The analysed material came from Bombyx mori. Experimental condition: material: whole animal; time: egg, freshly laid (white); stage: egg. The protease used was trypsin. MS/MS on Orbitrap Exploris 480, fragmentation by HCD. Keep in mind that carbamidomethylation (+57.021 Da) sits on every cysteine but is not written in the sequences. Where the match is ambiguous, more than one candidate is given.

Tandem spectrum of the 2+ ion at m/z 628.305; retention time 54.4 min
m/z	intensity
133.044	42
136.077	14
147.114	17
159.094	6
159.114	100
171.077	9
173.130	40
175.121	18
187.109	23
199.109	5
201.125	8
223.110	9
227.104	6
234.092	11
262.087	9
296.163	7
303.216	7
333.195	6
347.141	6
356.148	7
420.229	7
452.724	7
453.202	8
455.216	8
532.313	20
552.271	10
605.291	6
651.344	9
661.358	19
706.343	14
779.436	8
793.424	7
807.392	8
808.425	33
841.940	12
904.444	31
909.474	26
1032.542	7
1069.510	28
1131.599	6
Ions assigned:
- y1+ +K, 147.114
- y5+, 532.313
- y6+ +E, 661.358
- y7+ +F, 808.425
- y8+ +T, 909.474
- y9+ +C, 1069.510
- b2+ +SV, 187.109
- b3+ +C, 347.141
- a2+, 159.114
- CT-CO internal, 234.092
- CT internal, 262.087
- immonium C(cam), 133.044
Proposed sequence: SVCTFEGNTLK (99%)
Mods: only the fixed ones
Monoisotopic mass: 1254.5914 Da
Intensity explained: 54%
Order taken from the database: S1-V2, G7-L10